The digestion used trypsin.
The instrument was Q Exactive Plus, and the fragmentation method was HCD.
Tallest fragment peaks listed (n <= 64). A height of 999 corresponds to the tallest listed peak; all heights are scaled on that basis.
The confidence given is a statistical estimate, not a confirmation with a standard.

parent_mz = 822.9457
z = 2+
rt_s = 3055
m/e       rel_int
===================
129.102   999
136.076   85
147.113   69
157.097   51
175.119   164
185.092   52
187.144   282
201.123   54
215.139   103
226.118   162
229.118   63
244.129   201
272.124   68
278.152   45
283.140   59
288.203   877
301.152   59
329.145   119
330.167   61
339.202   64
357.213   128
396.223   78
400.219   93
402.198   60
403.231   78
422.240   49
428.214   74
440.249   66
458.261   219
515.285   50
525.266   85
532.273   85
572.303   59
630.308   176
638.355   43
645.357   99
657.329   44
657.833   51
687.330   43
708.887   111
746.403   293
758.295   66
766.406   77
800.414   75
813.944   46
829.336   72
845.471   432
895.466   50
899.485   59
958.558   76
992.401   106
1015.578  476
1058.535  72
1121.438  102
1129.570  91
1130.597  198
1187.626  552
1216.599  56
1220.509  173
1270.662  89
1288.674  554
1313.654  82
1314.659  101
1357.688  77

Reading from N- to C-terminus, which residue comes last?
The residue is arginine (R).

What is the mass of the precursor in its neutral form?
Multiplying (m/z − 1.00728) by 2 gives a neutral mass of 1643.877 Da.

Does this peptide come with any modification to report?
No reportable modification.

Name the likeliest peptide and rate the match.
LDKTGDGVITIEDLR (prob. 85%); or LDKTGDGIVTIEDLR (prob. 15%)

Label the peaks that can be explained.
- 129.102: internal GV-CO
- 157.097: internal GV
- 175.119: y1
- 187.144: internal IT-CO
- 201.123: a2
- 215.139: internal IT
- 229.118: b2
- 244.129: internal DK
- 272.124: internal DGV
- 288.203: y2
- 329.145: internal GDGV
- 339.202: b3-H2O
- 357.213: b3
- 402.198: internal DKTG
- 403.231: y3
- 440.249: b4-H2O
- 458.261: b4
- 515.285: b5
- 532.273: y4
- 630.308: b6
- 645.357: y5
- 687.330: b7
- 708.887: y13++
- 746.403: y6
- 766.406: y14++
- 813.944: parent-H2O++
- 899.485: b9
- 958.558: y8
- 1015.578: y9
- 1130.597: y10
- 1187.626: y11
- 1270.662: y12-H2O
- 1288.674: y12
- 1357.688: b13

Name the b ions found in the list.
b2, b3, b4, b5, b6, b7, b9 and b13.